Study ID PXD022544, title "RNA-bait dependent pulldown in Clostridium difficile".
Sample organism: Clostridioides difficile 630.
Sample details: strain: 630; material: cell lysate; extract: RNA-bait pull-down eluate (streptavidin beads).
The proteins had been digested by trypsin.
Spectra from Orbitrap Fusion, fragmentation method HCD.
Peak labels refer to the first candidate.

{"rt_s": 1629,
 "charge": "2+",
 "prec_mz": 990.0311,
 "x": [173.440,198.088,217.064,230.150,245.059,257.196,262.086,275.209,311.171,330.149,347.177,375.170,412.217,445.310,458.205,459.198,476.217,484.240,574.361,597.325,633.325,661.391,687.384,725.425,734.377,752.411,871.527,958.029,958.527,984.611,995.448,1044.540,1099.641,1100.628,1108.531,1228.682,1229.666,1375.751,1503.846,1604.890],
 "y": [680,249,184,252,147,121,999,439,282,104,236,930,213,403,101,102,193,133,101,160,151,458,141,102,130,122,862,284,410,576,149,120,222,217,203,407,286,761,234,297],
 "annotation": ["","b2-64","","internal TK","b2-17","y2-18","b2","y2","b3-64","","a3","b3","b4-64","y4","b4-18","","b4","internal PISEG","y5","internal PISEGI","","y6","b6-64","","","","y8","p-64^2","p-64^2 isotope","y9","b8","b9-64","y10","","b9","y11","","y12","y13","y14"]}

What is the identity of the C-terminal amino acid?
Lysine, K.

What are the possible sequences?
M(ox)NITKFEDLPISEGIKK (high, 99%)

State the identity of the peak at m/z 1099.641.
The signal at m/z 1099.641 is annotated y10: the last 10 residues (DLPISEGIKK), charge 1+.

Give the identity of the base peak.
m/z 262.086 corresponds to b2, i.e. the first 2 residues (MN), charge 1+.

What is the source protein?
ATP-dependent RNA helicase CshA (CD630_07610, Q189V7), residues 1 to 17.